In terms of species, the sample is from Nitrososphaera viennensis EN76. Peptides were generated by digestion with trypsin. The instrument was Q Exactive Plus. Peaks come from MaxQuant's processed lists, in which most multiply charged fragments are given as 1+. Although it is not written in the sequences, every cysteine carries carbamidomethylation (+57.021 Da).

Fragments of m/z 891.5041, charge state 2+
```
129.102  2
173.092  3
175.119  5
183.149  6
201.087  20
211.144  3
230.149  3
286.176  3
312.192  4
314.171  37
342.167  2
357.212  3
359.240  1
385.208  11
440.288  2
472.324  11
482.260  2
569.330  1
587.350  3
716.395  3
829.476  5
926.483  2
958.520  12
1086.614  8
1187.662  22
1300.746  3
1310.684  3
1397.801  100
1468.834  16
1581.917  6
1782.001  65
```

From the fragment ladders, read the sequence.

The precursor ion (m/z 891.5041, charge 2+) has a neutral mass of 1780.994 Da.

y ions: C-terminus first, starting mass water plus a proton (19.018):
y1 175.119: +156.101 = R
y3 359.240: +184.121 = possibly A + L/I (order not shown)
y4 472.324: +113.084 = L/I
y5 587.350: +115.026 = D
y6 716.395: +129.045 = E
y7 829.476: +113.081 = L/I
y8 958.520: +129.044 = E
y9 1086.614: +128.094 = K
y10 1187.662: +101.048 = T
y11 1300.746: +113.084 = L/I
y12 1397.801: +97.055 = P
y13 1468.834: +71.033 = A
y14 1581.917: +113.083 = L/I
Difference between MH+ and the last y ion: 200.08 = possibly A + E (order not shown)

b series | from N-terminus | start H+ (1.007):
b2 201.087: +200.080 = possibly A + E (order not shown)
b3 314.171: +113.084 = L/I
b4 385.208: +71.037 = A
b5 482.260: +97.052 = P
b ion 1310.684: +828.424 = a gap (residues unknown)

Partial sequence: [200.080 Da]LAPLTKELEDL[184.121 Da]R. I and L are not distinguished.

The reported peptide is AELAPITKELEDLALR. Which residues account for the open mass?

Gap 200.080 -> AE (200.080)
Gap 184.121 -> AL (184.121)
Its calculated mass is 1780.993 Da, and the precursor gives 1780.994.

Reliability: confident
Fragment assignments: a2 = 173.092, y1 = 175.119, internal-PI-CO = 183.149, b2 = 201.087, internal-PI = 211.144, internal-TK = 230.149, a3 = 286.176, internal-PIT = 312.192, b3 = 314.171, a4 = 357.212, y3 = 359.240, b4 = 385.208, internal-PITK = 440.288, y4 = 472.324, b5 = 482.260, internal-PITKE = 569.330, y5 = 587.350, y6 = 716.395, y7 = 829.476, y8 = 958.520, y9 = 1086.614, y10 = 1187.662, y11 = 1300.746, b12 = 1310.684, y12 = 1397.801, y13 = 1468.834, y14 = 1581.917, precursor = 1782.001